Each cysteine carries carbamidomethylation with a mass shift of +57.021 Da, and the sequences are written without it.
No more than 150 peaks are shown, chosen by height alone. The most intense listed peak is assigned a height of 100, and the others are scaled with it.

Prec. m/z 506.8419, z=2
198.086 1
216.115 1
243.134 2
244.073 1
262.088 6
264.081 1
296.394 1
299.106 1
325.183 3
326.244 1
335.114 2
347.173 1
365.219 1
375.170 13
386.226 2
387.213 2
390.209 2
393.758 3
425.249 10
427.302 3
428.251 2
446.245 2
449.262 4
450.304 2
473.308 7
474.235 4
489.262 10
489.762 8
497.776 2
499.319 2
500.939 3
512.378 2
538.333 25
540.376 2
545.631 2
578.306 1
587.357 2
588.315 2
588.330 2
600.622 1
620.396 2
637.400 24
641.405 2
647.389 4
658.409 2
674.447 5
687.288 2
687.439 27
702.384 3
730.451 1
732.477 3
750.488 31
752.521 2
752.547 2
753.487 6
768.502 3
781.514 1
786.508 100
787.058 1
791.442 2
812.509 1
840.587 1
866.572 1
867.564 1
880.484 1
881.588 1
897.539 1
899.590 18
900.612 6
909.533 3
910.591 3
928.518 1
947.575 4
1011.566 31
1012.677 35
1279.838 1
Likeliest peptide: LIVK[+86.0368]NVLK [0.90]
Modifications: hydroxyisobutyrylation on K4
Chemical formula: C48H89N11O12
Matched intensity: 43%
Bond coverage: 6 of 7
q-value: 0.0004
Source protein: Transferrin receptor protein 1 (Tfrc, Q62351)
Fragment assignments: 473.31 is y4, 687.44 is y5, 786.51 is y6, 393.76 is y6(2+), 899.59 is y7, 450.30 is y7(2+), 326.24 is b3, 540.38 is b4, 753.49 is b6, 866.57 is b7, 512.38 is a4, 1012.68 is prec, 428.25 is int. VK[+86.0368]N

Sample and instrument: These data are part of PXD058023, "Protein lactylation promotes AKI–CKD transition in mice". The analysed material came from Mus musculus. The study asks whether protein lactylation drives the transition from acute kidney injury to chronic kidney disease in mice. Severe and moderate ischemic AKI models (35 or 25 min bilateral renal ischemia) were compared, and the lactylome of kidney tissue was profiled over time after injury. Experimental condition: material: kidney. The peptides come from proteins digested with trypsin. Acquisition was done on timsTOF Pro. Processing: isotope clusters collapsed and converted to charge 1; other peaks left as measured.